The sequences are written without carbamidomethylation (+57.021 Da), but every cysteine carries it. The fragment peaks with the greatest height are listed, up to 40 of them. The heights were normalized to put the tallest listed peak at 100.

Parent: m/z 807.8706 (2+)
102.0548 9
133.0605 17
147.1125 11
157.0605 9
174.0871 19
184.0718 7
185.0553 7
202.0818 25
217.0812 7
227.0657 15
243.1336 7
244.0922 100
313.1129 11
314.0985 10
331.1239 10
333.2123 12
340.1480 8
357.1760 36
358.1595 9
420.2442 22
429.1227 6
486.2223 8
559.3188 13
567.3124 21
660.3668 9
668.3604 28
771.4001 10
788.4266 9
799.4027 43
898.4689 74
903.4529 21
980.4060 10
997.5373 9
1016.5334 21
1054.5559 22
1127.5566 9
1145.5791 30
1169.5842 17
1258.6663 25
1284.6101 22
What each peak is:
mz,ion
147.11,y1 +K
333.21,y3 +SV
420.24,y4 +S
567.31,y5 +F
668.36,y6 +T
799.40,y7 +M
898.47,y8 +V
997.54,y9 +V
1054.56,y10 +G
1169.58,y11 +D
1284.61,y12 +D
202.08,b2 +NS
331.12,b3 +E
184.07,b2-H2O
185.06,b2-NH3
313.11,b3-H2O
314.10,b3-NH3
429.12,b4-NH3
174.09,a2
217.08,SE internal
102.05,immonium E
Candidate: NSEDDGVVMTFSSVK
Confidence in the match: 99%
Elemental formula: C67H107N17O27S; Explained intensity: 52%; Bonds covered: 12 of 14; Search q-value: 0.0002; Observed mass: 1613.727 Da; Stretches of unproven order: N1-S2, S13-V14
Likely co-fragmented peptide: DQIIELDQTGNQLK [z=2] - b2 244.09, b3 357.18, y5 559.32, y6 660.37, y7 788.43, y8 903.45, y9 1016.53, y10 1145.58, y11 1258.67

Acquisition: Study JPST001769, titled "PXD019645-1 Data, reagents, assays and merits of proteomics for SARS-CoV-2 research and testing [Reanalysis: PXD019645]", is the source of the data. Digested with trypsin. Analysis was carried out on Orbitrap Fusion Lumos.